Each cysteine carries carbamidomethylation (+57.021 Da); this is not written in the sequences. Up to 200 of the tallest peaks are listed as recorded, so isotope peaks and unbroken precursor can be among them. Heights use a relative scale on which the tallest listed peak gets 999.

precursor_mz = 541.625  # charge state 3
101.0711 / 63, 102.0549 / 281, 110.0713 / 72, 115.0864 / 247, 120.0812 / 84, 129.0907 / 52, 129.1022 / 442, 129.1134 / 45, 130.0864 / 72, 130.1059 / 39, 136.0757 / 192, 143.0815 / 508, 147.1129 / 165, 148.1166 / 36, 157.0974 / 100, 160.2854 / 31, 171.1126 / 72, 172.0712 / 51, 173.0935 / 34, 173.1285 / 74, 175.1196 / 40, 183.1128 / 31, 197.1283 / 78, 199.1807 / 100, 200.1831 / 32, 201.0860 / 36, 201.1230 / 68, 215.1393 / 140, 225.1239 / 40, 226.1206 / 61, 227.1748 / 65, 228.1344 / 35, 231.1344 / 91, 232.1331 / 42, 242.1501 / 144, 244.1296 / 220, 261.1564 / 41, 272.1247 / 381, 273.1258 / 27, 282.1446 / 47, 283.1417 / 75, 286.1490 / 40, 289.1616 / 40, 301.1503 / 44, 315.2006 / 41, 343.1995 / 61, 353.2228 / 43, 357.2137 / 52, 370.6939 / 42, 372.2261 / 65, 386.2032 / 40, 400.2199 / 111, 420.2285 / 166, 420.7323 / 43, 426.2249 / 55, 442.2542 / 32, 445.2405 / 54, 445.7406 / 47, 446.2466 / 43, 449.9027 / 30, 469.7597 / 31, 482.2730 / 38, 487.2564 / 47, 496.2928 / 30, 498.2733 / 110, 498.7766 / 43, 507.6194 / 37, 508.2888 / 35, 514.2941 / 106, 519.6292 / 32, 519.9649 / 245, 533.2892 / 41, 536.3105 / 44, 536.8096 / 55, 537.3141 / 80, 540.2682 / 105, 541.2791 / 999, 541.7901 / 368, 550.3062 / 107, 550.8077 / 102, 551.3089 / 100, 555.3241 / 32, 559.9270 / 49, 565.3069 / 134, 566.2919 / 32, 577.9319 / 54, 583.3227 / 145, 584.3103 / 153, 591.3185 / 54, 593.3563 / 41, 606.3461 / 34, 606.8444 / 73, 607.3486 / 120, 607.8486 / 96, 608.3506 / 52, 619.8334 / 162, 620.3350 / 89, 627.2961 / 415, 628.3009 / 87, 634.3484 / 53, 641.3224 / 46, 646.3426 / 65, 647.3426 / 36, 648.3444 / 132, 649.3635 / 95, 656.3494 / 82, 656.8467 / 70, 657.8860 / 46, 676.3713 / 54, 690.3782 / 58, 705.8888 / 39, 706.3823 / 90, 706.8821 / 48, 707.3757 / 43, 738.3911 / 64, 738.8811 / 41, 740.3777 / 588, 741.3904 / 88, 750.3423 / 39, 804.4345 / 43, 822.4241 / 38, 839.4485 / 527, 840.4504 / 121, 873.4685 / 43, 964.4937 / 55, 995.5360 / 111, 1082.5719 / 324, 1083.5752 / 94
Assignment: AAEIGVSGVVLSNHGGR
Confidence: very high
Alternatives: none in contention
Molecular formula: C68H115N23O23
Explained intensity: 46%
Backbone bonds with an ion: 13 of 16
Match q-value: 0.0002
Protein's organism: Saccharomyces cerevisiae
Ions assigned: immonium E (102.0549), immonium H (110.0713), a(2) (115.0864), internal GV-CO (129.1022), immonium R (129.1134), internal GV-CO+i (130.1059), b(2) (143.0815), internal GV (157.0974), internal IG (171.1126), internal AE-CO (173.0935), internal LS-CO (173.1285), y(1) (175.1196), internal LS-H2O (183.1128), internal AE (201.0860), internal LS (201.1230), a(3) (244.1296), b(3) (272.1247), b(3)+i (273.1258), y(3) (289.1616), internal GVSG (301.1503), internal VSGV (343.1995), internal IGVS (357.2137), y(7)²⁺ (370.6939), y(8)²⁺ (420.2285), y(8)²⁺+i (420.7323), y(4) (426.2249), y(9)²⁺ (469.7597), y(10)²⁺ (498.2733), y(10)²⁺+i (498.7766), y(12)²⁺ (591.3185), y(13)²⁺ (619.8334), y(13)²⁺+i (620.3350), y(6) (627.2961), y(6)+i (628.3009), y(14)²⁺ (676.3713), y(7) (740.3777), y(8)-NH3 (822.4241), y(8) (839.4485), y(8)+i (840.4504), y(10) (995.5360), y(11) (1082.5719), y(11)+i (1083.5752)

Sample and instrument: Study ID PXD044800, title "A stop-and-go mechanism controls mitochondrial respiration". The specimen is from Saccharomyces cerevisiae. Conditions of this sample: material: mitochondria. Proteolysis was carried out with trypsin. These spectra were measured on Orbitrap Exploris 480.